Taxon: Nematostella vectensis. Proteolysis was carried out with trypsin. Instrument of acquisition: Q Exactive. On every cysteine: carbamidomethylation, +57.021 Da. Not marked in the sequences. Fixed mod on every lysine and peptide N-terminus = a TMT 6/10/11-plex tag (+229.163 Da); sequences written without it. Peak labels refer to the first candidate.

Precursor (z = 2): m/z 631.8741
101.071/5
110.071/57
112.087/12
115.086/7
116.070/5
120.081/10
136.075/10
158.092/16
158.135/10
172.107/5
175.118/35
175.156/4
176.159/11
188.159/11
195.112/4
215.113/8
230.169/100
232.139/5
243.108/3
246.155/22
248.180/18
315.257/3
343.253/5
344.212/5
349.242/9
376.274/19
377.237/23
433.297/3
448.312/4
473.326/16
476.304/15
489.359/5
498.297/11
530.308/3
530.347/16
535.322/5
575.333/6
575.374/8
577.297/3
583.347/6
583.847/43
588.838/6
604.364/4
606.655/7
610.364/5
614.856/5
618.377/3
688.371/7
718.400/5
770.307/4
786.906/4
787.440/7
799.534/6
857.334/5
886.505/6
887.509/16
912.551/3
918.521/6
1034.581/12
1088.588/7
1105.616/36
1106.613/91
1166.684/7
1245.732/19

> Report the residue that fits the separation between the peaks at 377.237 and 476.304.
gap=99.067; residue=valine (V); residue mass=99.068

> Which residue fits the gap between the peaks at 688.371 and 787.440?
The difference is 99.069, which corresponds to valine (V), residue mass 99.068.

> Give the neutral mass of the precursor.
The expression (m/z − 1.00728) × 2 evaluates to 1261.734 Da.

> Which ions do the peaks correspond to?
y(1) +R 175.118 | y(2) +G 232.139 | y(5) +GQL 530.308 | y(7) +TG 688.371 | y(8) +V 787.440 | y(9) +V 886.505 | b(1) +F 377.237 | b(2) +V 476.304 | b(3) +V 575.374 | b(7) 918.521 | y(1)-NH3 158.092 | y(2)-NH3 215.113 | a(1) 349.242 | a(2) 448.312 | immonium Q 101.071 | immonium R-NH3 112.087 | immonium F 120.081 | tag ion 230.169

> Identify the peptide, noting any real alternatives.
FVVTGGQLGR
Estimated confidence: 0.99
Also possible: nothing close

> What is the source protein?
Uncharacterized protein (NEMVEDRAFT_v1g84773, A7RKN4), residues 114 to 123.

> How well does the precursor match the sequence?
-0.7 ppm, based on a calculated m/z of 631.8746.

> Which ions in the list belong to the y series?
y1, y2, y5, y7, y8 and y9.